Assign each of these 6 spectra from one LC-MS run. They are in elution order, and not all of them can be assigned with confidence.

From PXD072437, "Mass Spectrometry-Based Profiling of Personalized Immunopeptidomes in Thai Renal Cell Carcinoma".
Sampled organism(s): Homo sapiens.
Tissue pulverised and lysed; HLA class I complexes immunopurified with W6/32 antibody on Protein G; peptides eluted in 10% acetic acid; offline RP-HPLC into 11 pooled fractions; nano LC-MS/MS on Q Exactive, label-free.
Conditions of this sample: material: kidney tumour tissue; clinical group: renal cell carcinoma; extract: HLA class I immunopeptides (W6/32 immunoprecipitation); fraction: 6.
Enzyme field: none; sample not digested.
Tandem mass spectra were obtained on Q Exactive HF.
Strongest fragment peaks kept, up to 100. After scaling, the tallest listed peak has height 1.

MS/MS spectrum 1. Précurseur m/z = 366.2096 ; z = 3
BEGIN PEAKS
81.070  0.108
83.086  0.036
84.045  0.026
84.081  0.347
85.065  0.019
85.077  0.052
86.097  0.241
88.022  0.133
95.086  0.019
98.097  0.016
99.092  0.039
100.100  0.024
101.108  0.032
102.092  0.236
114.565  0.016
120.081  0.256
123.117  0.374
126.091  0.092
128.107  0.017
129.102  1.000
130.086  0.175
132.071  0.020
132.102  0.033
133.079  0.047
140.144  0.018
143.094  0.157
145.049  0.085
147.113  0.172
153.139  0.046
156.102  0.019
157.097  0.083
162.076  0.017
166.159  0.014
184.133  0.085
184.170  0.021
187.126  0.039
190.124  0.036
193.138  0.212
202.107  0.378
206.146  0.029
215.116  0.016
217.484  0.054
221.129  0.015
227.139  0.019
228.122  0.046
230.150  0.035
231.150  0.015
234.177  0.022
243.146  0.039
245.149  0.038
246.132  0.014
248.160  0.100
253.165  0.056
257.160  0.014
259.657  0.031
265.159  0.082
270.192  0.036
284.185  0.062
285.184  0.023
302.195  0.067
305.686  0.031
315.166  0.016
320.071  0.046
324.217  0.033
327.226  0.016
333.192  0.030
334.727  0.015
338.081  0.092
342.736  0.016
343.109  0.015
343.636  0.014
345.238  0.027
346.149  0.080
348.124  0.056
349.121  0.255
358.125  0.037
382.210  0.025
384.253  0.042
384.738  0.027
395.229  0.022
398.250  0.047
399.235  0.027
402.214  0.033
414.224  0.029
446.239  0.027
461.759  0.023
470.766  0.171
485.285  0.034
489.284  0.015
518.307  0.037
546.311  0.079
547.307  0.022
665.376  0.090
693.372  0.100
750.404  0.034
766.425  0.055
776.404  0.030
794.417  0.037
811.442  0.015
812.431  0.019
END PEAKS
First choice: GVLREFFTK
Confidence in the match: almost certain
Runners-up: none close
Formula: C52H81N13O13; Calculated monoisotopic mass: 1095.6077 Da; Error: -0.6 ppm; Intensity explained: 37%
Identified fragments: 84.045 immonium E-H2O; 84.081 immonium K-NH3; 86.097 immonium L/I; 101.108 immonium K; 120.081 immonium F; 129.102 a2; 130.086 y1-NH3; 147.113 y1; 157.097 b2; 230.150 y2-H2O; 248.160 y2; 395.229 y3; 399.235 internal-LRE; 414.224 y6^2; 461.759 y7-H2O^2; 470.766 y7^2

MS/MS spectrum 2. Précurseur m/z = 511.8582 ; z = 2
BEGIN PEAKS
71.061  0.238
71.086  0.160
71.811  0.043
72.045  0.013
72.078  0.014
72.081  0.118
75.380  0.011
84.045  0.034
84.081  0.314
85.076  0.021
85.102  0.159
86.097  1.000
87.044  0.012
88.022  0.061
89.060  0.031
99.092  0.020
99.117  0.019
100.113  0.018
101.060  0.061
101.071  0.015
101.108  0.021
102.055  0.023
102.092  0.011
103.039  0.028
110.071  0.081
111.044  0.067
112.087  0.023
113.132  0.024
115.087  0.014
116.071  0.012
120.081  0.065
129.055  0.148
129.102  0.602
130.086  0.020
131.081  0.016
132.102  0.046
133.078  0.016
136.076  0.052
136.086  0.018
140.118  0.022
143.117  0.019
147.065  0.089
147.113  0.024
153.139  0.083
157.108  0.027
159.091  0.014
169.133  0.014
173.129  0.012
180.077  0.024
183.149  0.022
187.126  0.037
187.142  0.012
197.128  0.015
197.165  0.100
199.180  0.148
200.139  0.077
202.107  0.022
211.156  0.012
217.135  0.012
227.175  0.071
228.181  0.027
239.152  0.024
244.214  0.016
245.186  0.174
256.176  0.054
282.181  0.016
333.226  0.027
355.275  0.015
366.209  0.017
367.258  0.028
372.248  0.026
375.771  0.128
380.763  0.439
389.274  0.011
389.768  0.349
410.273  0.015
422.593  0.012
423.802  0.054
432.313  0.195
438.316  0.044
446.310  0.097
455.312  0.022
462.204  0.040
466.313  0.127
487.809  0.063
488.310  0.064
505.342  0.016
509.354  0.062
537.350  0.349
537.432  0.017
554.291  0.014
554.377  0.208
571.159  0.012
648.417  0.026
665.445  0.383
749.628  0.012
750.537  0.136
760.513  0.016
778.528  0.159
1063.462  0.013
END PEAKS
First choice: RVPIAKILL
Confidence in the match: almost certain
Runners-up: none close
Formula: C49H91N13O10; Calculated monoisotopic mass: 1021.7012 Da; Error: +0.6 ppm; Intensity explained: 53%
Identified fragments: 72.081 immonium V; 84.081 immonium K-NH3; 86.097 immonium L/I; 101.108 immonium K; 112.087 immonium R-NH3; 132.102 y1; 169.133 internal-VP-CO; 197.128 internal-VP; 200.139 internal-AK; 227.175 y2-H2O; 228.181 a2; 239.152 b2-NH3; 245.186 y2; 256.176 b2; 282.181 internal-PIA; 333.226 b6^2; 380.763 b7-H2O^2; 389.768 b7^2; 410.273 internal-PIAK; 438.316 a4; 446.310 b8^2; 466.313 b4; 509.354 a5; 537.350 b5; 648.417 b6-NH3; 665.445 b6; 750.537 a7; 760.513 b7-H2O; 778.528 b7

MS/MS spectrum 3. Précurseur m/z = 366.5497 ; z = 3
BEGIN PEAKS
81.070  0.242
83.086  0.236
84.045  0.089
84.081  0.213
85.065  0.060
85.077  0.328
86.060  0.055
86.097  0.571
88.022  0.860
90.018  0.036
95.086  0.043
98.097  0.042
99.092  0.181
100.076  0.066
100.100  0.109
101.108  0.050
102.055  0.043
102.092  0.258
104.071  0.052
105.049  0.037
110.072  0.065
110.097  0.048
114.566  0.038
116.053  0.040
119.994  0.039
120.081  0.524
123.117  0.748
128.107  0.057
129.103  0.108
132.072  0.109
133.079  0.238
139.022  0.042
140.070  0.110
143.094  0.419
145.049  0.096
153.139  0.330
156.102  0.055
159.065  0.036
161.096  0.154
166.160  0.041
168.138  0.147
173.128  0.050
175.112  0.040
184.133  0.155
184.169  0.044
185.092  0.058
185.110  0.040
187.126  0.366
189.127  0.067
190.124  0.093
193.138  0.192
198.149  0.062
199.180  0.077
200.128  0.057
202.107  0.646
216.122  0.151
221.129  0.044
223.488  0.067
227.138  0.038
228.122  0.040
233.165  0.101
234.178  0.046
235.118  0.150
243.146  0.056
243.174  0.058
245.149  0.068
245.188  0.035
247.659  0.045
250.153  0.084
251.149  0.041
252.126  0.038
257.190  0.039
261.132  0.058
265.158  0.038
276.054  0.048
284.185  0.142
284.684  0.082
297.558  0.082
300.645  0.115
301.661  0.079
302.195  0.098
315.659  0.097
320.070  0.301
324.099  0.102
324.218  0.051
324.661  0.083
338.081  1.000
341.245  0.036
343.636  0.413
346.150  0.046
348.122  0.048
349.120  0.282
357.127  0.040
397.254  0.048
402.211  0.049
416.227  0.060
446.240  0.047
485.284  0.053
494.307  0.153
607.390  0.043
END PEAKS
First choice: ETFLLPHLK
Confidence in the match: about even
Runners-up: none close
Identified fragments: 84.045 immonium E-H2O; 84.081 immonium K-NH3; 86.097 immonium L/I; 101.108 immonium K; 102.055 a1; 110.072 immonium H; 120.081 immonium F; 129.103 y1-H2O; 243.174 y2-NH3; 247.659 y4^2; 397.254 y3; 494.307 y4; 607.390 y5

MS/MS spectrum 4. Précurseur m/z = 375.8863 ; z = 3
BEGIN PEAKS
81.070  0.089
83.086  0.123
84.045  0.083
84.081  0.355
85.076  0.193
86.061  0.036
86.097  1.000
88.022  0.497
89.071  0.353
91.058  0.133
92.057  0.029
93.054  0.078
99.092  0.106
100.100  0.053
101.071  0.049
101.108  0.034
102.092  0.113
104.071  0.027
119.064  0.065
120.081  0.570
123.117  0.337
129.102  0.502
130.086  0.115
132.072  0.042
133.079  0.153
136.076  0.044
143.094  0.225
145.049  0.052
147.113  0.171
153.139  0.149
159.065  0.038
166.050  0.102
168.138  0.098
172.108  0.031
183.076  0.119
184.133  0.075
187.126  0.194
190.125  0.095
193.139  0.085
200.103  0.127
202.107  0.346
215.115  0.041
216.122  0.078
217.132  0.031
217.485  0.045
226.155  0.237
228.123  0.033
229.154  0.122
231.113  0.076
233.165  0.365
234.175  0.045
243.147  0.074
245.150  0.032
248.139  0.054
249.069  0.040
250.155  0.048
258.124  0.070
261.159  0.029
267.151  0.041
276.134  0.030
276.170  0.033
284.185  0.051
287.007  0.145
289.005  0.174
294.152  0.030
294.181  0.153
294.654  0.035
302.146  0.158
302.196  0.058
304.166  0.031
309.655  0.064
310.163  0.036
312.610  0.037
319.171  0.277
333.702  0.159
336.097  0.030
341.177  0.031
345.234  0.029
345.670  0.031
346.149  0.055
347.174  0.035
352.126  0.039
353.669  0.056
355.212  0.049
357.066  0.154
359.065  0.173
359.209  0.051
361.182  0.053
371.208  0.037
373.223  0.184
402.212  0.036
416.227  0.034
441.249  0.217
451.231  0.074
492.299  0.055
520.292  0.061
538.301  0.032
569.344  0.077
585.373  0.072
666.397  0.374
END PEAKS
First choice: AQFIPKFFK
Confidence in the match: almost certain
Runners-up: none close
Formula: C58H84N12O11; Calculated monoisotopic mass: 1124.6383 Da; Error: -1.0 ppm; Intensity explained: 37%
Identified fragments: 84.045 immonium Q-NH3; 84.081 immonium K-NH3; 86.097 immonium L/I; 101.071 immonium Q; 101.108 immonium K; 120.081 immonium F; 129.102 y1-H2O; 130.086 y1-NH3; 147.113 y1; 172.108 a2; 183.076 b2-NH3; 200.103 b2; 276.170 y2-H2O; 294.181 y2; 333.702 y5^2; 347.174 b3; 373.223 internal-PKF; 441.249 y3; 520.292 internal-PKFF; 569.344 y4; 666.397 y5

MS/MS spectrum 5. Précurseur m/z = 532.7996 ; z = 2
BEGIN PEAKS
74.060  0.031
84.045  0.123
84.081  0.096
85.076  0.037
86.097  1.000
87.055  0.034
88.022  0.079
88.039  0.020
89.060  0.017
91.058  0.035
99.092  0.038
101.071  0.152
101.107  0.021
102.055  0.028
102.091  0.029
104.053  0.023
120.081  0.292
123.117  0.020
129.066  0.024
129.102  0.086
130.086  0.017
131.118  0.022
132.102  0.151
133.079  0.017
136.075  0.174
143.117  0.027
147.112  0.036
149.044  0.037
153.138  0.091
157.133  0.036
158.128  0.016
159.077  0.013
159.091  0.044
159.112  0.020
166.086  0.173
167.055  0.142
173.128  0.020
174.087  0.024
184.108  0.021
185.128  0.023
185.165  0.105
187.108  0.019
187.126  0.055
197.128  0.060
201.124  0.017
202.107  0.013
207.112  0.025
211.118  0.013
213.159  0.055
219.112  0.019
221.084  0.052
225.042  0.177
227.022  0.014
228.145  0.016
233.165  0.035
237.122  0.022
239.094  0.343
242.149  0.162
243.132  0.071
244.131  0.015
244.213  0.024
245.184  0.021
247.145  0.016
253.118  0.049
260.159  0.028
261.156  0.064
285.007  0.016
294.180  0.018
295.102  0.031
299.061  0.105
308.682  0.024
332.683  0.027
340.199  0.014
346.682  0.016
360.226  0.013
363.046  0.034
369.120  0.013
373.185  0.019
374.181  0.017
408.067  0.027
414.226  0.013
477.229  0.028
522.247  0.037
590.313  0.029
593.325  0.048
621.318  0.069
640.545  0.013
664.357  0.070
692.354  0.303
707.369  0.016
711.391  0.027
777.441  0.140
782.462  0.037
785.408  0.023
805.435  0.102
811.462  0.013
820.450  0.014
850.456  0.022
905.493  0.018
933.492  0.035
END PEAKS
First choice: ARYMVALQI
Confidence in the match: highly likely
Runners-up: none close
Formula: C48H81N13O12S; Calculated monoisotopic mass: 1063.5848 Da; Error: -0.2 ppm; Intensity explained: 45%
Identified fragments: 84.045 immonium Q-NH3; 86.097 immonium L/I; 101.071 immonium Q; 104.053 immonium M; 132.102 y1; 136.075 immonium Y; 211.118 b2-NH3; 228.145 b2; 242.149 y2-H2O; 243.132 y2-NH3; 253.118 b4-NH3^2; 260.159 y2; 346.682 b6^2; 374.181 b3-NH3; 522.247 b4; 593.325 a5; 621.318 b5; 664.357 a6; 692.354 b6; 777.441 a7; 805.435 b7; 933.492 b8

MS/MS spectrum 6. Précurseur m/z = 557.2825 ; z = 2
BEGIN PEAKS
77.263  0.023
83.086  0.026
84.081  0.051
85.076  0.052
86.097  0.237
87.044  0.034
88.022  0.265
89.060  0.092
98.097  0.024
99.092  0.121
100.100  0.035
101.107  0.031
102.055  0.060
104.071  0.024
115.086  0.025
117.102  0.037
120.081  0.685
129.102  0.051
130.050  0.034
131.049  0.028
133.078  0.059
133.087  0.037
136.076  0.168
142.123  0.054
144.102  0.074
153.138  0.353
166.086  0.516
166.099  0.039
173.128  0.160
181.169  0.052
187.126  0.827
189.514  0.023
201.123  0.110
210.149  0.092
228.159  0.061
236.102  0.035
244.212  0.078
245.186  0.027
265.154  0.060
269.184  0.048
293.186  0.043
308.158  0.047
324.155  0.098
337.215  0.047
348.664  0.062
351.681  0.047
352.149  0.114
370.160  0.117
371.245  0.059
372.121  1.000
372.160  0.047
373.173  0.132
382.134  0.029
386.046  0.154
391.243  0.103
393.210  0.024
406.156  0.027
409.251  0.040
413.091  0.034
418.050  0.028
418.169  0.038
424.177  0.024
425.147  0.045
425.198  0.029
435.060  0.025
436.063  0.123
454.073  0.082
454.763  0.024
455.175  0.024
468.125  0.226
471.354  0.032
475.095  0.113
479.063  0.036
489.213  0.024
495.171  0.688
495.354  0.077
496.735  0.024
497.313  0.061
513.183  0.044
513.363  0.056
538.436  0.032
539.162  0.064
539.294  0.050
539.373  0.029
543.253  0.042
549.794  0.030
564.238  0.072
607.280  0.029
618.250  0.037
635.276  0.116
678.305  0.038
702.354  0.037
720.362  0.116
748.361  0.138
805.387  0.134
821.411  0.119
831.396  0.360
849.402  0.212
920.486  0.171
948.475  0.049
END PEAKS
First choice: [Acetyl]-SYDRAITVF
Confidence in the match: highly likely
Runners-up: none close
Formula: C51H76N12O16; Calculated monoisotopic mass: 1112.5502 Da; Error: +0.2 ppm; Intensity explained: 30%
Identified fragments: 86.097 immonium L/I; 102.055 a1; 120.081 immonium F; 130.050 b1; 136.076 immonium Y; 166.086 y1; 265.154 y2; 564.238 b4; 607.280 a5; 618.250 b5-NH3; 635.276 b5; 720.362 a6; 748.361 b6; 821.411 a7; 831.396 b7-H2O; 849.402 b7; 920.486 a8; 948.475 b8